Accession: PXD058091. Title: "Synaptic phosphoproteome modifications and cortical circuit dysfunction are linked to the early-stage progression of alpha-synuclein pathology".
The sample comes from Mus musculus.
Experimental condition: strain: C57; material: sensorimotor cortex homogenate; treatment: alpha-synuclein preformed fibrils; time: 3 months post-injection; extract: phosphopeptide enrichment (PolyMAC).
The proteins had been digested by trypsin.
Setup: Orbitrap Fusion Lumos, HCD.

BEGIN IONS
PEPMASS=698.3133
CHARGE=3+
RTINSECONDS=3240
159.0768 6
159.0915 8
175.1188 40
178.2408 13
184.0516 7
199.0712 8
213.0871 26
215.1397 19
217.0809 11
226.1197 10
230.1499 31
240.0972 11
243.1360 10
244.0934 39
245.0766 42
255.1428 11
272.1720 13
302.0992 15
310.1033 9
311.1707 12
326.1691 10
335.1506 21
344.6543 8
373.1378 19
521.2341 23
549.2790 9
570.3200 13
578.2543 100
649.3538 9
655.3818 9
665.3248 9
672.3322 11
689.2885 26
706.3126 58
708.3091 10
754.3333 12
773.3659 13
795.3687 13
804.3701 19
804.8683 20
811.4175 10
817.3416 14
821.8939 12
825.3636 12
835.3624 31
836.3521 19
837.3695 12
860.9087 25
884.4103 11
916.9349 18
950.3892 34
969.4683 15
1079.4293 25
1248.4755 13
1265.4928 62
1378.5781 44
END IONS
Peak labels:
* 159.09 = imm(W)
* 175.12 = y1
* 215.14 = LT internal
* 230.15 = TK internal
* 243.14 = EL internal
* 244.09 = b3
* 245.08 = DE internal
* 302.10 = GDE internal
* 335.15 = y2
* 373.14 = b4
* 521.23 = y3
* 578.25 = y4
* 689.29 = y5-NH3
* 706.31 = y5
* 795.37 = y13-H2O^2+
* 804.37 = y13^2+
* 804.87 = y13^2+ M+1
* 811.42 = b8-NH3
* 817.34 = y6-H2O
* 835.36 = y6
* 860.91 = y14^2+
* 950.39 = y7
* 1079.43 = y8
* 1248.48 = y10-NH3
* 1265.49 = y10
* 1378.58 = y11
Matches:
#1 AGDELTKLGEEDEQGWC[+57.0215]R [99%]
Modified residues: carbamidomethylation on C17
Molecular formula: C86H133N25O34S
Precursor mass error: +0.6 ppm
Matched intensity: 68%
Backbone bonds with an ion: 13 of 17
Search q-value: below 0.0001
Protein match: Protein kinase C and casein kinase substrate in neurons protein 1 (Pacsin1, Q61644)
Protein positions: 405-422